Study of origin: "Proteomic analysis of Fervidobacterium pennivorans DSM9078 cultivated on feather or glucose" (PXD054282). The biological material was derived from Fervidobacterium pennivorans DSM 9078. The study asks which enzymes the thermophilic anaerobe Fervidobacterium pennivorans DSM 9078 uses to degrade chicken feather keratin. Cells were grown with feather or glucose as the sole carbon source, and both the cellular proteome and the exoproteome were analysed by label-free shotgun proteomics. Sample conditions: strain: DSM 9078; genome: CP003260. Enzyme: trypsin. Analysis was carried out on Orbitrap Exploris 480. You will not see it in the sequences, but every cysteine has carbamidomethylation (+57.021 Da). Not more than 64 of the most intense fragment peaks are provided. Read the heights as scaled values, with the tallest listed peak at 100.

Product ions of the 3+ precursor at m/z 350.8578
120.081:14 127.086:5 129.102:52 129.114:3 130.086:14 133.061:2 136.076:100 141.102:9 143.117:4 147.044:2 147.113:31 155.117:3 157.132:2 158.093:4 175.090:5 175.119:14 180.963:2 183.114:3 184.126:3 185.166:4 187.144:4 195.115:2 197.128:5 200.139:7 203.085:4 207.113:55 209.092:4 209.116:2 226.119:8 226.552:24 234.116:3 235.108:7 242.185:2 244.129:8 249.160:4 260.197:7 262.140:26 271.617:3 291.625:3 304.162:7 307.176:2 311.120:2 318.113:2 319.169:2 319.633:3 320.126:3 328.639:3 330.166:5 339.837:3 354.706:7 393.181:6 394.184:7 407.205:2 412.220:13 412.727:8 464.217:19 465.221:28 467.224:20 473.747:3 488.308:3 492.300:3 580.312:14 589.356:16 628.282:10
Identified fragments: 129.114 immonium R, 136.076 immonium Y, 158.093 y1-NH3+, 175.119 y1+, 200.139 a2+, 234.116 y3++, 304.162 y2+, 354.706 y5++, 412.220 y6++, 467.224 y3+, 580.312 y4+
Match: NIDKIYER, 99%
Mods: none; Calculated mass: 1049.5506 Da; Precursor mass error: +1.0 ppm; Share of listed intensity explained: 30%; Backbone bonds with an ion: 6 of 7; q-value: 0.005; Source protein: Adenylosuccinate lyase (Ferpe_1988, H9UEU3); Protein positions: 420-427; Protein's organism: Fervidobacterium pennivorans